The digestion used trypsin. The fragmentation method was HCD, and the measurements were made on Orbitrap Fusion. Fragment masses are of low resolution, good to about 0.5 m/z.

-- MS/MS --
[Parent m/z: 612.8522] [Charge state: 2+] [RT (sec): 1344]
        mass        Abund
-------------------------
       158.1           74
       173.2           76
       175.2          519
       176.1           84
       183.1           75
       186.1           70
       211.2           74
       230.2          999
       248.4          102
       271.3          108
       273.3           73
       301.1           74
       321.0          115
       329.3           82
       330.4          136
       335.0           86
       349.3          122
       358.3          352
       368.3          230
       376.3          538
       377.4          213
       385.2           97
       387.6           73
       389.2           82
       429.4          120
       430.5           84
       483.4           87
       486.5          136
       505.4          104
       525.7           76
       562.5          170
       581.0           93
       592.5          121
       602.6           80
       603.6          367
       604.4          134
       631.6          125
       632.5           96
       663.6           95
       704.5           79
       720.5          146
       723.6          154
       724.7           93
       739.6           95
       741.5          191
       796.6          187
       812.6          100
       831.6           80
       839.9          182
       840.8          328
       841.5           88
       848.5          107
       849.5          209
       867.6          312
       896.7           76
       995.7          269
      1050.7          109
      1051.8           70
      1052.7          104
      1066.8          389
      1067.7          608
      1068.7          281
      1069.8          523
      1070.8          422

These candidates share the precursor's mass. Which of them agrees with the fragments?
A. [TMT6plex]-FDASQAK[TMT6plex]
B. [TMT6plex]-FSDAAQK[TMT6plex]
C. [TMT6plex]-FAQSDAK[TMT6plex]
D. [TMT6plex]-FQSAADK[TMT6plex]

Choice D ([TMT6plex]-FQSAADK[TMT6plex]). Number of matched b and y ions: 4 for A, 4 for B, 7 for C and 9 for D.

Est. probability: 95%
Fragment annotation: 376.3 y(1), 603.6 precursor-H2O(2+), 358.3 y(1)-H2O, 377.4 b(1), 849.5 b(6), 562.5 y(3), 720.5 y(5), 349.3 a(1), 592.5 b(3), 848.5 y(6), 505.4 b(2), 663.6 b(4)